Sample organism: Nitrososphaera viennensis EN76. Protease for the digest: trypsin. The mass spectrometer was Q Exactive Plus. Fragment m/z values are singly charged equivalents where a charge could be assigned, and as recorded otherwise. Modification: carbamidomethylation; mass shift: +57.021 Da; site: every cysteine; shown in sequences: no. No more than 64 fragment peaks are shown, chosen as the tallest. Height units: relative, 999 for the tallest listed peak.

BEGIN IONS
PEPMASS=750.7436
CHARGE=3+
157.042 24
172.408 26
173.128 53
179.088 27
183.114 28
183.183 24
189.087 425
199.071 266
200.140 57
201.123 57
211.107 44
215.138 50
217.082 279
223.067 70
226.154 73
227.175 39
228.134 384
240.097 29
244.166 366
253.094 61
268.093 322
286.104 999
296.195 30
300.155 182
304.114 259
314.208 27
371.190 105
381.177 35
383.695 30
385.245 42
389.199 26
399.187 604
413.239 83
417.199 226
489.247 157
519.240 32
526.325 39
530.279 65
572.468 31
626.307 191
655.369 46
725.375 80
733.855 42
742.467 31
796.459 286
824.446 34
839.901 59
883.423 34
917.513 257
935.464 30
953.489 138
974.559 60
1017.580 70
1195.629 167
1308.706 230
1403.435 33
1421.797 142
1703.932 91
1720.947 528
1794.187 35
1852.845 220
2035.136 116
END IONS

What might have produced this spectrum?
DTSLIEGIILNKEVVHGGMPK - 0.99

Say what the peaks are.
y2 (244.166), y5 (489.247), y6 (626.307), y7 (725.375), y8 (824.446), y9 (953.489), y11 (1195.629), y12 (1308.706), y13 (1421.797), y15^2+ (796.459), y16 (1720.947), y17^2+ (917.513), y19^2+ (1017.580), b2 (217.082), b3 (304.114), b4 (417.199), b5 (530.279), y2-H2O (226.154), y9-H2O (935.464), y16-NH3 (1703.932), b2-H2O (199.071), b3-H2O (286.104), b4-H2O (399.187), a2 (189.087), int SL-CO (173.128), int SL-H2O (183.114), int LN-CO (200.140), int SL (201.123), int LI (227.175), int LN (228.134), int SLI-H2O (296.195), int IEG (300.155), int SLI (314.208), int LIEG (413.239)

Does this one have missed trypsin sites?
missed=1; after K12.